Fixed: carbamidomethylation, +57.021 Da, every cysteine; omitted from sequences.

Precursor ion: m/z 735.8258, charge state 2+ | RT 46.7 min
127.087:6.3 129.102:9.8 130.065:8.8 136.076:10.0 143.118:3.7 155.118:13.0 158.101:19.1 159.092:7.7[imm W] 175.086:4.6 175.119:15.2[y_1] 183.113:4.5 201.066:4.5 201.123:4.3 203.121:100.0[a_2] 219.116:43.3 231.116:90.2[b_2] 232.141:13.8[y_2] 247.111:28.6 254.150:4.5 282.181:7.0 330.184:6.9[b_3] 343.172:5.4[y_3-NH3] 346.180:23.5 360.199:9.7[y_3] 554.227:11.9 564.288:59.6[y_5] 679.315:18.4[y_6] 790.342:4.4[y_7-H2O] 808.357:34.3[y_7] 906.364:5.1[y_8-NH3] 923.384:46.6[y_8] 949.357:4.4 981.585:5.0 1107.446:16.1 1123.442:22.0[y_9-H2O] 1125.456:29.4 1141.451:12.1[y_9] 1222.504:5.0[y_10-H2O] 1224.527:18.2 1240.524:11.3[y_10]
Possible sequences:
1. MVVW(diox)DEDGFQGR [90%]
Modifications: dioxidation on W4 | Molecular formula: C63H91N17O22S | Theoretical neutral mass: 1469.6245 Da | Mass error: +8.5 ppm | Share of listed intensity explained: 62% | Bonds covered: 9 of 11 | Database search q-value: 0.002 | Protein match: Beta-crystallin A4 (CRYBA4, P53673) | Residues: 14-25 | Species: Homo sapiens | Observed mass: 1469.637 Da | Order taken from the database: M1-V2, G8-F9

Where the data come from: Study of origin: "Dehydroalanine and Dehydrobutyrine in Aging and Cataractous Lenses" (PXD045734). The sample is from Homo sapiens. Sample conditions: material: lens fiber cells; extract: urea-insoluble fraction; lens region: cortex. The proteins were cleaved with trypsin. Fragmentation was carried out by HCD, with Q Exactive as the instrument.